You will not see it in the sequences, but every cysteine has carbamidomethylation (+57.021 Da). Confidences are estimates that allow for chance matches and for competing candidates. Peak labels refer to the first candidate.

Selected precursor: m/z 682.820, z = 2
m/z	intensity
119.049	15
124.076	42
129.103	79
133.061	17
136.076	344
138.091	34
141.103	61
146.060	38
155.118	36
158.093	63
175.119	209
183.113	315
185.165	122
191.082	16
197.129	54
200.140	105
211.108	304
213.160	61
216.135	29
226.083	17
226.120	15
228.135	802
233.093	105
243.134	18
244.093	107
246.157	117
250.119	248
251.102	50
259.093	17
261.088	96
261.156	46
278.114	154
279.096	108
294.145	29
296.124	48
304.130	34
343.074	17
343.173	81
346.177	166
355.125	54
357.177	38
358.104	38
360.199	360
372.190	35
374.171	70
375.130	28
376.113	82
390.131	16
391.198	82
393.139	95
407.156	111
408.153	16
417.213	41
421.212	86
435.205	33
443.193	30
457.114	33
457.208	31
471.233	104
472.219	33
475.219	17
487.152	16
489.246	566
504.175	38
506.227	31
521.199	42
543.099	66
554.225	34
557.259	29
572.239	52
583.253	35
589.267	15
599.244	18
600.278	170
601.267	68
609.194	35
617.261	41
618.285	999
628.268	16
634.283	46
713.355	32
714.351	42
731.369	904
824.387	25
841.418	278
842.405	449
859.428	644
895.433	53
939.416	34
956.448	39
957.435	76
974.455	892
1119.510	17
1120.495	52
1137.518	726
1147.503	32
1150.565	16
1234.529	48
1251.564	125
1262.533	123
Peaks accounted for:
m/z 175.119: y1
m/z 246.157: y2
m/z 360.199: y3
m/z 489.246: y4
m/z 618.285: y5
m/z 731.369: y6
m/z 859.428: y7
m/z 974.455: y8
m/z 1137.518: y9
m/z 1251.564: y10
m/z 228.135: b2
m/z 391.198: b3
m/z 506.227: b4
m/z 634.283: b5
m/z 158.093: y1-NH3
m/z 343.173: y3-NH3
m/z 471.233: y4-H2O
m/z 472.219: y4-NH3
m/z 600.278: y5-H2O
m/z 713.355: y6-H2O
m/z 841.418: y7-H2O
m/z 842.405: y7-NH3
m/z 421.212: y7-H2O++
m/z 956.448: y8-H2O
m/z 957.435: y8-NH3
m/z 1120.495: y9-NH3
m/z 1234.529: y10-NH3
m/z 211.108: b2-NH3
m/z 374.171: b3-NH3
m/z 617.261: b5-NH3
m/z 200.140: a2
m/z 243.134: int. LE
m/z 244.093: int. DQ
m/z 250.119: int. NY-CO
m/z 251.102: int. YD-CO
m/z 259.093: int. EE
m/z 278.114: int. NY
m/z 279.096: int. YD
m/z 357.177: int. DQL
m/z 393.139: int. NYD
m/z 407.156: int. YDQ
m/z 521.199: int. NYDQ
m/z 136.076: Imm-Y
Top candidate: INYDQLEENAR [0.90]
Formula: C57H89N17O22
Calculated mass: 1363.6368 Da
Explained intensity: 78%
Taxon: Homo sapiens
Neutral mass: 1363.625 Da

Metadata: Species of origin: Homo sapiens. Method used for fragmentation: HCD.